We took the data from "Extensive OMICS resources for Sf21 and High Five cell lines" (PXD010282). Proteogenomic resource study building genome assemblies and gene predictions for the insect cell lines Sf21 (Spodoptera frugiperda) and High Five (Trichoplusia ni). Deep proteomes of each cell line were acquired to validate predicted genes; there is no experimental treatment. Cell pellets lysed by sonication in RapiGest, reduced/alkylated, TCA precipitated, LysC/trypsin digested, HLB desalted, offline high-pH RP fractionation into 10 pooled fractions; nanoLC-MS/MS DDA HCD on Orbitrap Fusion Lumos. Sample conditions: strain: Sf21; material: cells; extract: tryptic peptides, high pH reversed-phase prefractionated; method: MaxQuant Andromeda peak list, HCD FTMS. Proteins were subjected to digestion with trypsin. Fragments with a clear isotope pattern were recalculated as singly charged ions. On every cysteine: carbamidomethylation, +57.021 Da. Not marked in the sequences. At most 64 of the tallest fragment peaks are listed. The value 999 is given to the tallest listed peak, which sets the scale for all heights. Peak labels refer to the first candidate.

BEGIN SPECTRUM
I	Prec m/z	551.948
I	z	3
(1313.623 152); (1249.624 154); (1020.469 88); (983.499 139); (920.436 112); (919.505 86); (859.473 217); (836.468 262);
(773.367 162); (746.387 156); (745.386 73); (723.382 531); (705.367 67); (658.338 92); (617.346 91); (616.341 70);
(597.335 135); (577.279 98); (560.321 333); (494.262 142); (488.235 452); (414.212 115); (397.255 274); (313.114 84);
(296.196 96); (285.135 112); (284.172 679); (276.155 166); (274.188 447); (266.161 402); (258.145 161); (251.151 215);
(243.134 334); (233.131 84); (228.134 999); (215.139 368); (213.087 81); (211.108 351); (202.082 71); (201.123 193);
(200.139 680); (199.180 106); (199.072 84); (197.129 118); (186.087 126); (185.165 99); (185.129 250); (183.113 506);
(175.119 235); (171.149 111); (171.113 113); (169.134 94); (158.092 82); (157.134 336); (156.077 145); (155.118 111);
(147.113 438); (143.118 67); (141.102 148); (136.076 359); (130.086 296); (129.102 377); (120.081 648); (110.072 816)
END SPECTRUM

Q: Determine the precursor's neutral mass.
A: 1652.822 Da = 3 × (m/z − 1.00728).

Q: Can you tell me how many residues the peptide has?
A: Peptide length = 14 residues.

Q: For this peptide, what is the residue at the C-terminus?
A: K (lysine).

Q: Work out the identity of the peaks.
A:
mz,ion
228.134,b2+
110.072,immonium H
200.139,a2+
284.172,y2+
723.382,y5+
147.113,y1+
266.161,y2-H2O+
129.102,y1-H2O+
136.076,immonium Y
211.108,b2-NH3+
560.321,y4+
130.086,y1-NH3+
397.255,y3+
836.468,y6+
251.151,internal LH
1249.624,y11-CH4SO+
1313.623,y11+
983.499,y7+
414.212,internal YLH
171.113,internal LG
577.279,internal YYLH
919.505,y7-CH4SO+
202.082,internal GGS
143.118,internal LG-CO

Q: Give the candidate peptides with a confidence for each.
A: INLGGSEM(+15.99)IYYLHK
Match confidence: confident, 99%

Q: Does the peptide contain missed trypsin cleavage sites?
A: There are none.